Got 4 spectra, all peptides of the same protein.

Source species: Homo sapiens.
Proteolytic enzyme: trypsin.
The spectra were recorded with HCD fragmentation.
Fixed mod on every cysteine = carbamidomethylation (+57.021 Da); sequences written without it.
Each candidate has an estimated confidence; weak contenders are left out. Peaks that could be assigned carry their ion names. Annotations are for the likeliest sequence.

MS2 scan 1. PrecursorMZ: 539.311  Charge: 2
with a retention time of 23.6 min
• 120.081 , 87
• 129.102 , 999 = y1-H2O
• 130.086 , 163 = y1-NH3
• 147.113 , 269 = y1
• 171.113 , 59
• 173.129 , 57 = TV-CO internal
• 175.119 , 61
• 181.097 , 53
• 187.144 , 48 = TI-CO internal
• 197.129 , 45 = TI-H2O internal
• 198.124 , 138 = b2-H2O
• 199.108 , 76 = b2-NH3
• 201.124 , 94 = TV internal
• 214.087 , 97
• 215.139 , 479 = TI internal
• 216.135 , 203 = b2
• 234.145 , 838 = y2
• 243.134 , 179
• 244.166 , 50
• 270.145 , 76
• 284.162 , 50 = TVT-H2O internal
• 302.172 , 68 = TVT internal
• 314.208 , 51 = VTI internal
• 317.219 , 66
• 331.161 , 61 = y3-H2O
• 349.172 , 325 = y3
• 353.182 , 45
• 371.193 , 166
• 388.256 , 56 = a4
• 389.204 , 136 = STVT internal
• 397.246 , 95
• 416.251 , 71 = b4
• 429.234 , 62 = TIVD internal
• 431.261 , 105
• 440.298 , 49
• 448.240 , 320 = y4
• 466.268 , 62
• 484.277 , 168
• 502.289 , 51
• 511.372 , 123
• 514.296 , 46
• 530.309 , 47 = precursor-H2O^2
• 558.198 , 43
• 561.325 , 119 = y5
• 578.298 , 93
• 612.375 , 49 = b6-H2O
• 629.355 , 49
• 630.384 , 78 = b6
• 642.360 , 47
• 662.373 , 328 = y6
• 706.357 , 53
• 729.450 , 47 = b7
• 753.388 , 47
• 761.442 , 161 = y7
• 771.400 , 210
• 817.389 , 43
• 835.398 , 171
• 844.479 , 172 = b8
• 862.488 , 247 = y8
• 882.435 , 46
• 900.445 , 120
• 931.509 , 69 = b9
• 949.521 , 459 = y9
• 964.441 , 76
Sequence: KSTVTIVDSK
Certainty: 99%

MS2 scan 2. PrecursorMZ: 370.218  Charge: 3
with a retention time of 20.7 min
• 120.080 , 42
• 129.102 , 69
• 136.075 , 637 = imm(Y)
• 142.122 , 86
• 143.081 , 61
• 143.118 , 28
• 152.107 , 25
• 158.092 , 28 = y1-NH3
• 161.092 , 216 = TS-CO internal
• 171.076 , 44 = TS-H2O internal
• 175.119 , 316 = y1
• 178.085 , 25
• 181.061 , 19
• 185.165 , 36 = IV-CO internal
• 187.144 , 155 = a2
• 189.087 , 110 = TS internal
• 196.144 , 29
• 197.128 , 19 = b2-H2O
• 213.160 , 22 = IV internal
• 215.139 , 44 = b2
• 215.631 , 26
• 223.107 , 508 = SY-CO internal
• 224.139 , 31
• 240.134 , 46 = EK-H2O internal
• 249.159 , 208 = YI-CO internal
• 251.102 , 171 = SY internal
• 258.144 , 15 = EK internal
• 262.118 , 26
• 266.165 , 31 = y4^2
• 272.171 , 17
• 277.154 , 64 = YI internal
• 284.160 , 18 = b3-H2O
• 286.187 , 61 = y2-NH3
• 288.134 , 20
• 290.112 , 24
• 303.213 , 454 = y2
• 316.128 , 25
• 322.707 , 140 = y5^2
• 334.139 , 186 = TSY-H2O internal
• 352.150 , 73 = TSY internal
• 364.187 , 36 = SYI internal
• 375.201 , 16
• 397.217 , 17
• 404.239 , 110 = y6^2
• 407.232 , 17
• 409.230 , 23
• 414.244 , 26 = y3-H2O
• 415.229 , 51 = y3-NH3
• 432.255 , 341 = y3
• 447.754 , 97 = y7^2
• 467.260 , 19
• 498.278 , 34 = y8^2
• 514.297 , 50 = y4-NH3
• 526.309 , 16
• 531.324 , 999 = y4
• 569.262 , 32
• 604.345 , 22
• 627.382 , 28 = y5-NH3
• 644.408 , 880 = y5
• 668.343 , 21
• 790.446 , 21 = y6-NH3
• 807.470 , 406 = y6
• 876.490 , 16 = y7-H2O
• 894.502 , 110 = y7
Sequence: ITSYIVEKR
Certainty: 99%

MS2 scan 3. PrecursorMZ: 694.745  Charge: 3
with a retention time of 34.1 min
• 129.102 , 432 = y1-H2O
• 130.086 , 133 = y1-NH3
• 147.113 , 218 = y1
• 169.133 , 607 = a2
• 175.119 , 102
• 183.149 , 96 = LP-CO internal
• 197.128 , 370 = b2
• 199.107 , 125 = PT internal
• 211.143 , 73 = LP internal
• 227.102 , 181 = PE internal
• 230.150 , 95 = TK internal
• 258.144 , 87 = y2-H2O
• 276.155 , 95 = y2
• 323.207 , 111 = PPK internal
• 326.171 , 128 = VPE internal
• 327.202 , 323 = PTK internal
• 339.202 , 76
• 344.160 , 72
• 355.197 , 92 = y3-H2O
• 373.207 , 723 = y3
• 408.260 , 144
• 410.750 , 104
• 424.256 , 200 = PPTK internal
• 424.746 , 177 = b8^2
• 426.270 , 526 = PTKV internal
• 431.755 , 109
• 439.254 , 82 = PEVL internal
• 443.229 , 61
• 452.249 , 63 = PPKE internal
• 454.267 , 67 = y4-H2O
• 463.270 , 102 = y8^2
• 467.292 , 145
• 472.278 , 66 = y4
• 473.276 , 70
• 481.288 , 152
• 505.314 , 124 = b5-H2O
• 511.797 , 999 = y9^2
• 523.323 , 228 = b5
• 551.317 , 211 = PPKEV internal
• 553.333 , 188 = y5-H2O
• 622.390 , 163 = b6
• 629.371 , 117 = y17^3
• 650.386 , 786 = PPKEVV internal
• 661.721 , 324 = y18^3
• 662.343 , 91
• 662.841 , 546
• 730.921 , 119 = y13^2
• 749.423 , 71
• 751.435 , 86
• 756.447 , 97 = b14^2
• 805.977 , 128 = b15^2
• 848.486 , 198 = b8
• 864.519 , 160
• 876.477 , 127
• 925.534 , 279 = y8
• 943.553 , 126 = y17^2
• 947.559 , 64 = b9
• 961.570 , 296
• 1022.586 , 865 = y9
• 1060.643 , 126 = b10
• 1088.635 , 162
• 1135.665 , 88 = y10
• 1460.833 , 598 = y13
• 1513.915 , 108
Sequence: VPPTKVPEVLPPKEVVPEK
Certainty: 99%

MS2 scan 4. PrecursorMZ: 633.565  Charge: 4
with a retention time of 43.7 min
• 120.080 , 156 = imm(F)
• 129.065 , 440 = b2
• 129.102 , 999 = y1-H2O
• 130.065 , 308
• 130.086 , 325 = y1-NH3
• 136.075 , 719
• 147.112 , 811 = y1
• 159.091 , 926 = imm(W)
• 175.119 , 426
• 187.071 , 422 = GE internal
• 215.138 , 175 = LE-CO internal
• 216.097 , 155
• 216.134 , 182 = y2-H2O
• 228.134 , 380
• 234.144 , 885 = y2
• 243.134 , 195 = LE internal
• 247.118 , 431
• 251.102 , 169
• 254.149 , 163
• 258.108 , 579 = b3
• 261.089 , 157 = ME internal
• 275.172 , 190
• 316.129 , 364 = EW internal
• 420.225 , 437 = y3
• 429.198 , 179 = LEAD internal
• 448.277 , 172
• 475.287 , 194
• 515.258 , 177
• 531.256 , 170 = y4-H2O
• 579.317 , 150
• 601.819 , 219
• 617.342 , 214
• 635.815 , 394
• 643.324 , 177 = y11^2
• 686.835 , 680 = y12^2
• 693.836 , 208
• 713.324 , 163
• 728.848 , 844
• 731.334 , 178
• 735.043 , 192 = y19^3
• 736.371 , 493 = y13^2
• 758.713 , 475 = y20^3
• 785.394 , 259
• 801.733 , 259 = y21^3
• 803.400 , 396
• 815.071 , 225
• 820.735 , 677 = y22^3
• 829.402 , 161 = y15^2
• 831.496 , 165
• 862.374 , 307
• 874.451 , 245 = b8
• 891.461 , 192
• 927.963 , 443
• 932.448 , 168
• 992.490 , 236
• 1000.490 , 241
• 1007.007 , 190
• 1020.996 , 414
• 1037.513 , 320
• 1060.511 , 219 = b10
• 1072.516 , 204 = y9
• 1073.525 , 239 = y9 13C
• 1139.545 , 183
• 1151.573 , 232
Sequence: AGEAFRLEADVSGRPPPTMEWSK
Certainty: 99%

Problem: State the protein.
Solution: Titin (TTN, Q8WZ42).